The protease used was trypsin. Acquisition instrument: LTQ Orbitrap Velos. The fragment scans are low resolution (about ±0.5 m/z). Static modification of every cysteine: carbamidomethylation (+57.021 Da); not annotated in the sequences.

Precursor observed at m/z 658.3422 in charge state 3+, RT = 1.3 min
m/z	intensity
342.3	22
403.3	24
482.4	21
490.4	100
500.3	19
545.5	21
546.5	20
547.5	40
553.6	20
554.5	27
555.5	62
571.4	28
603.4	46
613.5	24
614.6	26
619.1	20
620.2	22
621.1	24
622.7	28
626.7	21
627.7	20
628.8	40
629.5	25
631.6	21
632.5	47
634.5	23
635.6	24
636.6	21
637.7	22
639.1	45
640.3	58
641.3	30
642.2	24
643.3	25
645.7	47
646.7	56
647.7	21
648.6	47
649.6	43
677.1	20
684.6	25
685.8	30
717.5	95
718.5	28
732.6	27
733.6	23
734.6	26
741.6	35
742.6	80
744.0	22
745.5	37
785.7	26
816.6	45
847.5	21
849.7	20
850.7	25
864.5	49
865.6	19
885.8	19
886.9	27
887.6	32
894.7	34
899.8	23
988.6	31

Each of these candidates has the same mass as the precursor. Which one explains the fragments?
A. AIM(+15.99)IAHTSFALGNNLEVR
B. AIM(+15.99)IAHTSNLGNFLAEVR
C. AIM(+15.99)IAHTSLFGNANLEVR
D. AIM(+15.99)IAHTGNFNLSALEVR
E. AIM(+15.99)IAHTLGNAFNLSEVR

E
The number of matched b and y ions is 7 for A, 7 for B, 6 for C, 5 for D and 14 for E.

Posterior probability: 99%
Marked peaks:
mz,ion
403.3,y3
490.4,y4
555.5,b11++
603.4,y5
628.8,b12++
717.5,y6
718.5,y6 isotope
742.6,b14++
847.5,y7-NH3
850.7,b16++
864.5,y7
865.6,y7 isotope